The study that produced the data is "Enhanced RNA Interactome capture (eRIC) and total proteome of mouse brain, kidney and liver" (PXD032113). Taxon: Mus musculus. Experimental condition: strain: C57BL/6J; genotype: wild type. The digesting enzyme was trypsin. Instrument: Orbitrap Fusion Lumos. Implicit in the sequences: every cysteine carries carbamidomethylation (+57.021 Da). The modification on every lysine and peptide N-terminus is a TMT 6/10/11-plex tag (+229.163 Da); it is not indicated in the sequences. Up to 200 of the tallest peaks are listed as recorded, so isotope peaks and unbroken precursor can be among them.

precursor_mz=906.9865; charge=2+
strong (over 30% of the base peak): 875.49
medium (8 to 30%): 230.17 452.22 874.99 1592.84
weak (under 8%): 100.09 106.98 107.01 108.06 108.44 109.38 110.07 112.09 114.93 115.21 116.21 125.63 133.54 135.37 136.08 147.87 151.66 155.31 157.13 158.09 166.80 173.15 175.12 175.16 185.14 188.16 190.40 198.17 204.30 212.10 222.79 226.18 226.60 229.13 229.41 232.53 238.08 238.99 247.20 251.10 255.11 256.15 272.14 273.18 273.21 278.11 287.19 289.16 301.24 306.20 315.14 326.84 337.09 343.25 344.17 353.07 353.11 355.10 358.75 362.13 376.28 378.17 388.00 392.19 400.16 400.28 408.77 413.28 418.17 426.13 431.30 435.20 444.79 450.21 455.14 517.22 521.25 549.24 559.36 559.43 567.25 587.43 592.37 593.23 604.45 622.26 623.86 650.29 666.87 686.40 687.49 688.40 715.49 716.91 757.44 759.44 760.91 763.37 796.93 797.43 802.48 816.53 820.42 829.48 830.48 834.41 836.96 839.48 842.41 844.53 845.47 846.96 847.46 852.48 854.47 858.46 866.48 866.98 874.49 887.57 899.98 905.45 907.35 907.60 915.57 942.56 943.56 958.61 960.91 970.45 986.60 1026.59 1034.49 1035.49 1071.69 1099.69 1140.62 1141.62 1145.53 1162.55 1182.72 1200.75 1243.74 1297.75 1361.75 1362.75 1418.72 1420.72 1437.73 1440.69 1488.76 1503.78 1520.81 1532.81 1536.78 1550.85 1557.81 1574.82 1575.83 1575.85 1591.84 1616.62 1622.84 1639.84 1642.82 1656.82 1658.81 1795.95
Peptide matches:
1. KQEAAIM(ox)DYNR (confident)
Theoretical neutral mass: 1811.9606 Da | Mass error: -1.2 ppm | Explained intensity: 36% | Bond coverage: 10 of 10 | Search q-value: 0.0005 | Neutral mass: 1811.958 Da
What each peak is: 175.12 y1 | 289.16 y2 | 452.22 y3 | 567.25 y4 | 587.43 b1 | 715.49 b2 | 844.53 b3 | 915.57 b4 | 986.60 b5 | 1099.69 b6 | 623.86 b7^2 | 1361.75 b8 | 158.09 y1-17 | 272.14 y2-17 | 435.20 y3-17 | 549.24 y4-18 | 650.29 y5-64 | 763.37 y6-64 | 834.41 y7-64 | 905.45 y8-64 | 1034.49 y9-64 | 1162.55 y10-64 | 1182.72 b7-64 | 1297.75 b8-64 | 559.43 a1 | 687.49 a2 | 816.53 a3 | 887.57 a4 | 958.61 a5 | 1071.69 a6 | 874.99 prec-64^2 | 426.13 internal M(ox)DY | 112.09 immonium R-17 | 136.08 immonium Y | 230.17 cleaved tag | 1362.75 b8 M+1